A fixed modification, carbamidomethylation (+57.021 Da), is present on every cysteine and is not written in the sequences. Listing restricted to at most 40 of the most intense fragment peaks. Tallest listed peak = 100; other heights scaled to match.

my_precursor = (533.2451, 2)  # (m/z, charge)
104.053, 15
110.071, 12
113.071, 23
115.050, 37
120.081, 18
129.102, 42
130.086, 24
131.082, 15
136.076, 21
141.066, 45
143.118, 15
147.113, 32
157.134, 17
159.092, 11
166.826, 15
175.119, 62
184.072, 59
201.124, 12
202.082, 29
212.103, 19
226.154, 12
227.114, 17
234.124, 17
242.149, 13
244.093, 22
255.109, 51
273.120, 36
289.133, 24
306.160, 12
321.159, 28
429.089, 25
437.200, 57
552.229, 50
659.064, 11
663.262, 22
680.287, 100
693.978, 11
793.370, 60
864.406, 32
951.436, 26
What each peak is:
* 175.12 = y1+
* 306.16 = y2+
* 437.20 = y3+
* 552.23 = y4+
* 680.29 = y5+
* 793.37 = y6+
* 864.41 = y7+
* 951.44 = y8+
* 115.05 = b1+
* 202.08 = b2+
* 273.12 = b3+
* 289.13 = y2-NH3+
* 663.26 = y5-NH3+
* 184.07 = b2-H2O+
* 255.11 = b3-H2O+
* 242.15 = LQ internal
* 244.09 = QD internal
* 104.05 = Imm-M
Leading candidate: [Carbamyl]-ASALQDMMR (secure)
Elemental formula: C41H72N14O15S2; Calculated monoisotopic mass: 1064.4743 Da; Precursor mass error: +1.3 ppm; Explained intensity: 62%; From protein: Exportin-T (XPOT, O43592); Species: Homo sapiens; Precursor neutral mass: 1064.476 Da; Order not fixed by the main ion series: none

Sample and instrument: Species sampled: Homo sapiens. Conditions of this sample: clinical group: histologically normal; time: adult; material: CD4+ T cells; extract: basic reversed-phase peptide fractionation; method: basic reversed-phase fractionation, LTQ Orbitrap Velos; fraction: 07. Digested with trypsin. Ions fragmented via HCD.